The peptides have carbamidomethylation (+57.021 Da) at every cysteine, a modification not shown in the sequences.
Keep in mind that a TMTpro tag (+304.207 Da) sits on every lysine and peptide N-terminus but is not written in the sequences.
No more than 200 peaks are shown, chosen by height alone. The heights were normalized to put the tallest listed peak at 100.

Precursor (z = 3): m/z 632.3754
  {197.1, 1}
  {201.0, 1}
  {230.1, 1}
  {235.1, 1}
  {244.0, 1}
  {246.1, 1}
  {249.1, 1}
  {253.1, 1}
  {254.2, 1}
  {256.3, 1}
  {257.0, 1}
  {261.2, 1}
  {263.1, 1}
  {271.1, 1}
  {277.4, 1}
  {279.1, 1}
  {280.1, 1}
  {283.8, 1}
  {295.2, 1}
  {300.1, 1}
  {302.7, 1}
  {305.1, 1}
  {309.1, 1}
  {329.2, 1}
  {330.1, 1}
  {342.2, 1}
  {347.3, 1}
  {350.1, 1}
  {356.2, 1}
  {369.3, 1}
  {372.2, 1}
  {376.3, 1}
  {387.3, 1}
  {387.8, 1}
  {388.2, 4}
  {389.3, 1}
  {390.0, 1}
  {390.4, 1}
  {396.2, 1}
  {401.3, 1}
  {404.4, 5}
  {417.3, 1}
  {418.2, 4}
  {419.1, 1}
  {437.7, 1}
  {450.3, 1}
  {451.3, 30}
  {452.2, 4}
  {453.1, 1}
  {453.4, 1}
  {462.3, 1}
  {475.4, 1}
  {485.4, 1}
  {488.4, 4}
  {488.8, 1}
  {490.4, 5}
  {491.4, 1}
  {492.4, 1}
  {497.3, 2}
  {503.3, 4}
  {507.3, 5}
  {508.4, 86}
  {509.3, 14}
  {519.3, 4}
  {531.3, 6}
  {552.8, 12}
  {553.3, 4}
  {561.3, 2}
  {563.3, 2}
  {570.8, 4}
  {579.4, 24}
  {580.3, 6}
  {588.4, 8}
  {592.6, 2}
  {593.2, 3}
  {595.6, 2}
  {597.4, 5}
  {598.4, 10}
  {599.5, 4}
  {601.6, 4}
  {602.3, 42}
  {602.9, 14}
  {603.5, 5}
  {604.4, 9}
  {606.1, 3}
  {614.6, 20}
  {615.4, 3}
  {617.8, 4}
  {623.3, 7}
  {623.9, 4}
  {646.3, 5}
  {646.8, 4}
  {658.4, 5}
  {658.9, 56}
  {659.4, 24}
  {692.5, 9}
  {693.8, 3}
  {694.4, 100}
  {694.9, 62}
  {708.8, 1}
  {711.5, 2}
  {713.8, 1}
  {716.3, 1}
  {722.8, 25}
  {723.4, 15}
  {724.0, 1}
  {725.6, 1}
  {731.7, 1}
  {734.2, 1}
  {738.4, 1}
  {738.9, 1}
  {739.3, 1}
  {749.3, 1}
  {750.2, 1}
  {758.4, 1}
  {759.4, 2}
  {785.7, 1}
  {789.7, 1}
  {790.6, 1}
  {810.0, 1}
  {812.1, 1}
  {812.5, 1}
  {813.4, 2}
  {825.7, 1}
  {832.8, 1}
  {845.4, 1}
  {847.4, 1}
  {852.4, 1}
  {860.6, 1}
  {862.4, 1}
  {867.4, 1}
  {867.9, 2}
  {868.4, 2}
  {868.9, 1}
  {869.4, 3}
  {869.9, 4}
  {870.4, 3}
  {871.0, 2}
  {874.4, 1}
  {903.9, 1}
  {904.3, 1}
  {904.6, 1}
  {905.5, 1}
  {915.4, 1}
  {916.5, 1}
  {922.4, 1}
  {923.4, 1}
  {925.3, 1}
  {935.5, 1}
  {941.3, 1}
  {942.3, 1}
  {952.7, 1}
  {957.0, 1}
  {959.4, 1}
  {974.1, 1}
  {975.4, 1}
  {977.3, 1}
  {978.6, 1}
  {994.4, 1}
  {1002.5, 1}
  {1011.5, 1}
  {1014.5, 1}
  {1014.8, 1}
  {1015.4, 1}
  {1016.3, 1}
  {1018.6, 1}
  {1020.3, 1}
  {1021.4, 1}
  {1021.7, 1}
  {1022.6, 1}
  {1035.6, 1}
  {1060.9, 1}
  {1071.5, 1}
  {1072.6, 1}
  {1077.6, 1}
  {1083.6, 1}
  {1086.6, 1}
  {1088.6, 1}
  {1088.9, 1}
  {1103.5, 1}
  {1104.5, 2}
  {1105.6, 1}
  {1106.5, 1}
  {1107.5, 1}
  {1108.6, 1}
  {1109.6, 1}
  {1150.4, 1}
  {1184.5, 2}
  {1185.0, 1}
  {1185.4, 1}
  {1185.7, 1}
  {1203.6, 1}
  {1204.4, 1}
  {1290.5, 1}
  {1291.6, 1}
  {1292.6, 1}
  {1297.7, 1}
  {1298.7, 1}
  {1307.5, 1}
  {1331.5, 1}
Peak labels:
451.3  y1
508.4  y2
579.4  y3
692.5  y4
488.4  b7²⁺
552.8  b8²⁺
602.3  b9²⁺
658.9  b10²⁺
694.4  b11²⁺
722.8  b12²⁺
490.4  y2-H2O
452.2  y1 13C
491.4  y2-H2O 13C
509.3  y2 13C
580.3  y3 13C
Call: NLTAAEAEVLAGK, probability 0.99
PTMs: only the fixed ones
Calculated mass: 1894.1021 Da
Mass error: +1.2 ppm
Explained intensity: 53%
Source protein: Catalase (KY5_5332, A0A291QEX1)
Location: 229-241
Protein's organism: Streptomyces formicae
Neutral mass: 1894.104 Da
Stretches of unproven order: N1-A7

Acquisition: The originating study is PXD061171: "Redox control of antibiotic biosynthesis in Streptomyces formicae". Organism(s): Streptomyces formicae. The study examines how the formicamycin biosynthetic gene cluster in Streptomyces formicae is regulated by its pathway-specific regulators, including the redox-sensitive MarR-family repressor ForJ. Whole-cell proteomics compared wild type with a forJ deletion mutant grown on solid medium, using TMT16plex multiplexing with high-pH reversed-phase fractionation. Protease: trypsin. The instrument was Orbitrap Eclipse, and the fragmentation method was CID. Fragment masses are of low resolution, good to about 0.5 m/z.